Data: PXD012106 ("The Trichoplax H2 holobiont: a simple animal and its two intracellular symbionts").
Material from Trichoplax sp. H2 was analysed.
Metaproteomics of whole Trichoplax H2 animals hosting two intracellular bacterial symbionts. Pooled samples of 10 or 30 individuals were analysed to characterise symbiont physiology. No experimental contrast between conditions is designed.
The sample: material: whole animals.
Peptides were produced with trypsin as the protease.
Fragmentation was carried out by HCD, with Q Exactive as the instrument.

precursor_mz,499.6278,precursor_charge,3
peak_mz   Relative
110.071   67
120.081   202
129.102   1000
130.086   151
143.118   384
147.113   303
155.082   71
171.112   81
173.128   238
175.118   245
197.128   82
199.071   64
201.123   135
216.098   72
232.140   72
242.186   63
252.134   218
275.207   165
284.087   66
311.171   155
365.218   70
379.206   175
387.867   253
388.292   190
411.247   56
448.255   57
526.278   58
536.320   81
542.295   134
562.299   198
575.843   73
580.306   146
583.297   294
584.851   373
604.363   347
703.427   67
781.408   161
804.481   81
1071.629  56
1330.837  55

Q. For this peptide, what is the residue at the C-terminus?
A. Lysine (K).

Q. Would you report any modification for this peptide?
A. No, there is none to report.

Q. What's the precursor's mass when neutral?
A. 1495.862 Da. Working: subtract the proton mass 1.00728 from the m/z, then multiply by 3.

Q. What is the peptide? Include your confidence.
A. QSLPPGLTVTDIKK (prob. 99%)

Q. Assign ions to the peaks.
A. 129.102 -> y1-H2O, 584.851 -> y11++, 604.363 -> y5, 147.113 -> y1, 252.134 -> internal-PPG, 562.299 -> b6-H2O, 388.292 -> y3, 275.207 -> y2, 311.171 -> b3-H2O, 130.086 -> y1-NH3, 580.306 -> b6, 804.481 -> y7, 536.320 -> y10++, 575.843 -> y11-H2O++, 216.098 -> b2, 365.218 -> internal-LPPG, 703.427 -> y6, 199.071 -> b2-NH3, 1071.629 -> y10

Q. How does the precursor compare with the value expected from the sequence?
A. Error +0.4 ppm vs. calculated m/z 499.6276.

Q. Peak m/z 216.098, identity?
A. The signal at m/z 216.098 is annotated b2: the first 2 residues (QS), charge 1+.